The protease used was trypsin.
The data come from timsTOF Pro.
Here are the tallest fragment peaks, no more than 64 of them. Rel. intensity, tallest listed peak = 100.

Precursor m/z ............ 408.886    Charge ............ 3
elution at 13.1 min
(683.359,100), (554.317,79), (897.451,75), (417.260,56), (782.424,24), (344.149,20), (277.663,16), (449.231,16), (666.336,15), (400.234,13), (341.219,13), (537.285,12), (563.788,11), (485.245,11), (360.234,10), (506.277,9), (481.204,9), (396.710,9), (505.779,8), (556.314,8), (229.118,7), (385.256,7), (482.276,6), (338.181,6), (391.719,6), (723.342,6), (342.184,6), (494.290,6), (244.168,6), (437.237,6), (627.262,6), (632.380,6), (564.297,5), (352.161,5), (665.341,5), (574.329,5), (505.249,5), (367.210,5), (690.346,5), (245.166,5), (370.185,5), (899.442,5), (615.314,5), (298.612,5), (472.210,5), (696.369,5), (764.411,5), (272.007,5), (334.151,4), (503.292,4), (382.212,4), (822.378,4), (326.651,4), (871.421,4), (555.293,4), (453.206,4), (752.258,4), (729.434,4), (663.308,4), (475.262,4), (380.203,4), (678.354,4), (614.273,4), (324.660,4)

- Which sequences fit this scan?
  VDIDVEHGGKR (confident, 99%)

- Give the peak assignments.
  int DI (229.118), y5++ (277.663), y6++ (342.184), y3+ (360.234), int HGGK (380.203), y7++ (391.719), y4-NH3+ (400.234), y4+ (417.260), y8++ (449.231), int DVEH (481.204), y9++ (505.779), y9++ iso1 (506.277), y5-NH3+ (537.285), y5+ (554.317), y6-H2O+ (665.341), y6-NH3+ (666.336), y6+ (683.359), y7-H2O+ (764.411), y7+ (782.424), y8+ (897.451)

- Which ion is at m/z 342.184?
  The peak at m/z 342.184 belongs to y6++, i.e. the last 6 residues (EHGGKR), charge 2+.

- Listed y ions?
  y3, y4, y5, y6, y7, y8 and y9.

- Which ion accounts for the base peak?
  The peak at m/z 683.359 is y6+: the last 6 residues (EHGGKR), charge 1+.